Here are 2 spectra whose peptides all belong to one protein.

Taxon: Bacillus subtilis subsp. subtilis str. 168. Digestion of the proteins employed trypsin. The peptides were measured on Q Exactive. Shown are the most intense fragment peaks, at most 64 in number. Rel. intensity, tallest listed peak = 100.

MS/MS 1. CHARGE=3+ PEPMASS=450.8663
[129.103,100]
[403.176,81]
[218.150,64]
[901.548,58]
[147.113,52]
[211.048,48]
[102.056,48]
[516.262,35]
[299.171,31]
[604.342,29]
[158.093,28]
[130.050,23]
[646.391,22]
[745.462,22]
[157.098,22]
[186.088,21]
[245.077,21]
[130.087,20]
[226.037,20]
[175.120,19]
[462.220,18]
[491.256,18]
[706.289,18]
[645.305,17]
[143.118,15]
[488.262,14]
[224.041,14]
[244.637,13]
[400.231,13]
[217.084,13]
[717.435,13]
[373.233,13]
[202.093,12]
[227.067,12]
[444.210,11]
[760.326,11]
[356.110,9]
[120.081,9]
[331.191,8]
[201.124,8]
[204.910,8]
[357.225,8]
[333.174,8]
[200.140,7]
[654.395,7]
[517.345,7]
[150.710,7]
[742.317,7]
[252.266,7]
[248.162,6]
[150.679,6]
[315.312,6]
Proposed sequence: MRDLEDEEDAK (prob. 99%)
Fragment annotation:
[129.103,100] "y1-H2O"
[403.176,81] "b3"
[218.150,64] "y2"
[901.548,58] "n/a"
[147.113,52] "y1"
[211.048,48] "n/a"
[102.056,48] "imm E"
[516.262,35] "b4"
[299.171,31] "n/a"
[604.342,29] "n/a"
[158.093,28] "n/a"
[130.050,23] "n/a"
[646.391,22] "n/a"
[745.462,22] "n/a"
[157.098,22] "n/a"
[186.088,21] "n/a"
[245.077,21] "n/a"
[130.087,20] "y1-NH3"
[226.037,20] "n/a"
[175.120,19] "n/a"
[462.220,18] "y4"
[491.256,18] "n/a"
[706.289,18] "y6"
[645.305,17] "b5"
[143.118,15] "n/a"
[488.262,14] "a4"
[224.041,14] "n/a"
[244.637,13] "n/a"
[400.231,13] "n/a"
[217.084,13] "n/a"
[717.435,13] "n/a"
[373.233,13] "n/a"
[202.093,12] "b3++"
[227.067,12] "n/a"
[444.210,11] "y4-H2O"
[760.326,11] "b6"
[356.110,9] "n/a"
[120.081,9] "n/a"
[331.191,8] "n/a"
[201.124,8] "y2-NH3"
[204.910,8] "n/a"
[357.225,8] "n/a"
[333.174,8] "y3"
[200.140,7] "y2-H2O"
[654.395,7] "n/a"
[517.345,7] "n/a"
[150.710,7] "n/a"
[742.317,7] "b6-H2O"
[252.266,7] "n/a"
[248.162,6] "n/a"
[150.679,6] "n/a"
[315.312,6] "n/a"

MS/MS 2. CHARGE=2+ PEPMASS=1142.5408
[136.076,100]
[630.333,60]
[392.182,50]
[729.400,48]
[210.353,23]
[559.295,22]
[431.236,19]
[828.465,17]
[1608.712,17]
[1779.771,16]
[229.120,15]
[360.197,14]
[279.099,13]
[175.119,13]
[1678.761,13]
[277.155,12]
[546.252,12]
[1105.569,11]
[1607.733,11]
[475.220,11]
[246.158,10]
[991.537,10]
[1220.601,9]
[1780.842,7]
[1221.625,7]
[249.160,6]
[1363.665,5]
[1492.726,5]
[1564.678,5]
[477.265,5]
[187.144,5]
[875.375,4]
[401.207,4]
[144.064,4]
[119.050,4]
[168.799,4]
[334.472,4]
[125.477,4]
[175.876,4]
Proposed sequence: IDYLTADEE[+14.0157]DNYVVAQANAR (prob. 85%)
Fragment annotation:
[136.076,100] "imm Y"
[630.333,60] "y6"
[392.182,50] "b3"
[729.400,48] "y7"
[210.353,23] "n/a"
[559.295,22] "y5"
[431.236,19] "y4"
[828.465,17] "y8"
[1608.712,17] "n/a"
[1779.771,16] "n/a"
[229.120,15] "b2"
[360.197,14] "y3"
[279.099,13] "int DY"
[175.119,13] "y1"
[1678.761,13] "y15"
[277.155,12] "int YL"
[546.252,12] "n/a"
[1105.569,11] "y10"
[1607.733,11] "y14"
[475.220,11] "n/a"
[246.158,10] "y2"
[991.537,10] "y9"
[1220.601,9] "y11"
[1780.842,7] "n/a"
[1221.625,7] "n/a"
[249.160,6] "int YL-CO"
[1363.665,5] "y12"
[1492.726,5] "n/a"
[1564.678,5] "n/a"
[477.265,5] "n/a"
[187.144,5] "n/a"
[875.375,4] "n/a"
[401.207,4] "n/a"
[144.064,4] "n/a"
[119.050,4] "n/a"
[168.799,4] "n/a"
[334.472,4] "n/a"
[125.477,4] "n/a"
[175.876,4] "n/a"

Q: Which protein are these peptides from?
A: DNA-directed RNA polymerase subunit beta (rpoB, P37870).

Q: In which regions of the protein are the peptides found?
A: IDYLTADEEDNYVVAQANAR (561-580), MRDLEDEEDAK (1154-1164).

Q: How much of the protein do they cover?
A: Covered residues: 31/1193 (3%).